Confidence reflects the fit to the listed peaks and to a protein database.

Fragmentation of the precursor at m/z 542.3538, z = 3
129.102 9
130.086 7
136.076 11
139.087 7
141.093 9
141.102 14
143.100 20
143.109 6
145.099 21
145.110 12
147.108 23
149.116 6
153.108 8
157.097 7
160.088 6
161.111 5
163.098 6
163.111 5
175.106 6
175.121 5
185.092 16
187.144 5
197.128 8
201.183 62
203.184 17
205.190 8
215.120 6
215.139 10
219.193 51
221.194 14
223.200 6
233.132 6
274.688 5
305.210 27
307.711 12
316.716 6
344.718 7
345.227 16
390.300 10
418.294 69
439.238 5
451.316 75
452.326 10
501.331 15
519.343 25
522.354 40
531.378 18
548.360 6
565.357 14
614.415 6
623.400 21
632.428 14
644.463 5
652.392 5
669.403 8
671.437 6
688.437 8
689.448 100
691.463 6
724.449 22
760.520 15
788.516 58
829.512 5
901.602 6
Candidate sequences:
#1 (itraq8)-LTLGVITTAK(itraq8): 0.99
PTMs: an iTRAQ 8-plex tag on the N-terminus and an iTRAQ 8-plex tag on K10
Elemental formula: C60[13C]14H133N17[15N]2O20
Monoisotopic mass: 1624.0385 Da
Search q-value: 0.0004
Source protein: Transcriptional regulator (MAE_15110, B0JUZ9)
Order not shown by the fragments: none
Explained peaks: 451.316 y1, 522.354 y2, 623.400 y3, 724.449 y4, 418.294 b1, 519.343 b2, 632.428 b3, 689.448 b4, 788.516 b5, 901.602 b6, 501.331 b2-H2O, 614.415 b3-H2O, 671.437 b4-H2O, 390.300 a1, 760.520 a5, 129.102 int(GV-CO), 157.097 int(GV), 187.144 int(TL-CO), 197.128 int(TL-H2O), 215.139 int(TL), 305.210 intact tag

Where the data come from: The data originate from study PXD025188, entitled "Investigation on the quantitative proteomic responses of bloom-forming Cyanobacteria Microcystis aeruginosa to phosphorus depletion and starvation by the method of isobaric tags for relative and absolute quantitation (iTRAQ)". Organism: Microcystis aeruginosa. Conditions of this sample: strain: FACHB-905; material: cells; medium: BG-11 with varied phosphorus; time: 7 days; mixed conditions: phosphorus 5.4 mg/L (2 replicates), 0.054 mg/L (3 replicates), 0 mg/L (3 replicates); fraction: SCX fraction 5. Protease: trypsin. Fragmentation by HCD; spectra measured on Q Exactive HF.